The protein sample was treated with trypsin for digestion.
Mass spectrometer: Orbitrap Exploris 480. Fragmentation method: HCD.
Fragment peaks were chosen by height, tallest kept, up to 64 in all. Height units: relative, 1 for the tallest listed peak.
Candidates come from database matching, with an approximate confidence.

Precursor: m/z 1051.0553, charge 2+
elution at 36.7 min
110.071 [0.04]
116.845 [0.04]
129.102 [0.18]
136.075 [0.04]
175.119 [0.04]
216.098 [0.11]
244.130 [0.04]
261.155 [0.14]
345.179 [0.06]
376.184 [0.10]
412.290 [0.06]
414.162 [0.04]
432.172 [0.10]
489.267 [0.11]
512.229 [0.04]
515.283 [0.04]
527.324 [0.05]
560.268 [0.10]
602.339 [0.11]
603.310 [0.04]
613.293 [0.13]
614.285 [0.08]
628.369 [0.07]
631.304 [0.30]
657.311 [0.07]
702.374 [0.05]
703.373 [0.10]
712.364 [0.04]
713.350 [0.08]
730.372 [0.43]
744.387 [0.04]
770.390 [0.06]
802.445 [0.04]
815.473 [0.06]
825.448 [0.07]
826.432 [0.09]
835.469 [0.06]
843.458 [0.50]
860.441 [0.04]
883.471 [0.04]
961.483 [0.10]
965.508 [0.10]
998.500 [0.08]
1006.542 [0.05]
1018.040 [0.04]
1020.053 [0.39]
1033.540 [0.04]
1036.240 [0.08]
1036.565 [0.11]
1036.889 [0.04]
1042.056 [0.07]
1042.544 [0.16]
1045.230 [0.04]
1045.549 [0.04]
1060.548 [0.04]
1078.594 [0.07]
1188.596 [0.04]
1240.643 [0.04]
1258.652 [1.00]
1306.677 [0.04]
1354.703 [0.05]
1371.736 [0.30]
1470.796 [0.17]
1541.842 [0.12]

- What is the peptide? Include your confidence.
  NTTDKAVIPTVTEEILDGGK
Certainty: 99%
Other candidates: none

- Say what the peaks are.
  {"261.155": "y3", "376.184": "y4", "489.267": "y5", "860.441": "y8", "961.483": "y9", "1060.548": "y10", "1258.652": "y12", "1371.736": "y13", "1470.796": "y14", "1541.842": "y15", "835.469": "y16++", "216.098": "b2", "432.172": "b4", "560.268": "b5", "631.304": "b6", "730.372": "b7", "843.458": "b8", "129.102": "y1-H2O", "244.130": "y3-NH3", "1240.643": "y12-H2O", "1354.703": "y13-NH3", "414.162": "b4-H2O", "613.293": "b6-H2O", "712.364": "b7-H2O", "713.350": "b7-NH3", "825.448": "b8-H2O", "826.432": "b8-NH3", "603.310": "a6", "702.374": "a7", "1042.056": "precursor-H2O++", "1042.544": "precursor-NH3++", "345.179": "internal-TDK", "412.290": "internal-KAVI", "657.311": "internal-PTVTEE"}

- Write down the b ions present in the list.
  b2, b4, b5, b6, b7 and b8.

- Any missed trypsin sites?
  1 left uncut: after K5.

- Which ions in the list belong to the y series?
  y3, y4, y5, y8, y9, y10, y12, y13, y14, y15 and y16.

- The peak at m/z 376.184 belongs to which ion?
  That peak, m/z 376.184, is y4: the last 4 residues (DGGK), charge 1+.